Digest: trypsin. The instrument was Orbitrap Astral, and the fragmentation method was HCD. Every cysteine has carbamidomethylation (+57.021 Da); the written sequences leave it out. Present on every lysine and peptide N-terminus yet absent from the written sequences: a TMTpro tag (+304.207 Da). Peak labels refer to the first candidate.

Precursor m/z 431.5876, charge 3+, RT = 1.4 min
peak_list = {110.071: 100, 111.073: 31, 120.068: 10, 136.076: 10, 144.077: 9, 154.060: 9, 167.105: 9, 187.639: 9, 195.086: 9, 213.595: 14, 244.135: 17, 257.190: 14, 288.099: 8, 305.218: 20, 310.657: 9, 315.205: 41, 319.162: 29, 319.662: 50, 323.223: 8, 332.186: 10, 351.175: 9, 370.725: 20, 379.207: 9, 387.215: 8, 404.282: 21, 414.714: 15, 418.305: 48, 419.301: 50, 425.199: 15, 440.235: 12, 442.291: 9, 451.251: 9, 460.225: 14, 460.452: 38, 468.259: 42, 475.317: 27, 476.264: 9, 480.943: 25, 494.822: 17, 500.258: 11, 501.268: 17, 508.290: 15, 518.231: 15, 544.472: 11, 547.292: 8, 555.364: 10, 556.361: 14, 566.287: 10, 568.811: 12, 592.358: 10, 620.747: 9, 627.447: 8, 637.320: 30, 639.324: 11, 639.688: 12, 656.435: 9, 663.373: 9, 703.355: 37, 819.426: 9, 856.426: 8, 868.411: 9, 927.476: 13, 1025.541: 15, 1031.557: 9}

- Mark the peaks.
  110.071 H immonium
370.725 b4^2
404.282 b1
440.235 y3
475.317 b2

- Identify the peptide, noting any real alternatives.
  VAHQLHQR
Chance of being right: 0.85

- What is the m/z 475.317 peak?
  m/z 475.317 is due to b2, that is, the first 2 residues (VA), charge 1+.

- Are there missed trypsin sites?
  Zero missed sites.

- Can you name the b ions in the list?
  b1, b2 and b4.

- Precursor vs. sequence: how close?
  The calculated m/z is 431.5884, so the error is -1.9 ppm.